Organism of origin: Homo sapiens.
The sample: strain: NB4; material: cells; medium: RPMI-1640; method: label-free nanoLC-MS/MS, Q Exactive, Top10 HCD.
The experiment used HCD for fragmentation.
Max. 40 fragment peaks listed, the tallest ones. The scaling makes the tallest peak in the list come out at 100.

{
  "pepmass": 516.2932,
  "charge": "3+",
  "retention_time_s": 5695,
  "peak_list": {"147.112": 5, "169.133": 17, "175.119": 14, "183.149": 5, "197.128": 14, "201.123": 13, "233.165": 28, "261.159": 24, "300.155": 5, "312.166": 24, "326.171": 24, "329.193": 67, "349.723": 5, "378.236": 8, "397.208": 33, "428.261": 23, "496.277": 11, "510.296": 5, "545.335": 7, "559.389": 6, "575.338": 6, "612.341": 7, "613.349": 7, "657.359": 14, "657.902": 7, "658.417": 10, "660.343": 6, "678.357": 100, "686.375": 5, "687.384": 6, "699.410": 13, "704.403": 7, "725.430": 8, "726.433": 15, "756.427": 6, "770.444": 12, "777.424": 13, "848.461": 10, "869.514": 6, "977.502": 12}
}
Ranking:
1. FLLPVEAVYSVPGR (prob. 99%)
Modified residues: none
Elemental formula: C74H115N17O19
Precursor error: +1.5 ppm
Protein match: Elongation factor Tu, mitochondrial (TUFM, P49411)
Position in protein: 261-274
Protein's organism: Homo sapiens
Marked peaks:
175.119,y1
329.193,y3
428.261,y4
678.357,y6
777.424,y7
848.461,y8
977.502,y9
261.159,b2
699.410,b6
770.444,b7
869.514,b8
312.166,y3-NH3
660.343,y6-H2O
233.165,a2
169.133,internal PV-CO
197.128,internal PV
300.155,internal VEA
326.171,internal PVE
397.208,internal PVEA
496.277,internal PVEAV